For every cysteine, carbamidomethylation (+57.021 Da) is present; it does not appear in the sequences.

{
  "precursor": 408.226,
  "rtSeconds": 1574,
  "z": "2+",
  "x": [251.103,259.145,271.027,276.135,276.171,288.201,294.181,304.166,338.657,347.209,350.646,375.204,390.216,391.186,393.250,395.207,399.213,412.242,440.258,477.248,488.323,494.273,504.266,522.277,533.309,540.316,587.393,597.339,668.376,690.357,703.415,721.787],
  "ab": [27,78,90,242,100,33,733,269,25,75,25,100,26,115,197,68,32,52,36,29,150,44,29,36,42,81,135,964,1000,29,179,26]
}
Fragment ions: b3+ at 276.135, y2-H2O+ at 276.171, y2+ at 294.181, internal GFV at 304.166, internal AGFV at 375.204, y3+ at 393.250, a5+ at 494.273, b5-H2O+ at 504.266, b5+ at 522.277, y4+ at 540.316, y5+ at 597.339, y6+ at 668.376
Top hit: FAGFVFK (99%)
Modifications: none
Molecular formula: C43H58N8O8
Calculated monoisotopic mass: 814.4378 Da
Share of listed intensity explained: 75%
Bonds covered: 5 of 6
Organism: Myxococcus xanthus
Neutral mass: 814.437 Da
Stretches of unproven order: F6-K7

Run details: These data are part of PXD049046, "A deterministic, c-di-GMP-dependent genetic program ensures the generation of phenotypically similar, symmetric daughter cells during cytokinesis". Sample from Myxococcus xanthus. Sample conditions: material: cells; treatment: biotin 100 µM and cephalexin 35 µg/ml; time: 4 h; medium: 1% CTT liquid medium; extract: streptavidin enrichment of biotinylated proteins, on-bead tryptic digest. enzyme=trypsin. Spectra from Orbitrap Exploris 480, fragmentation method HCD.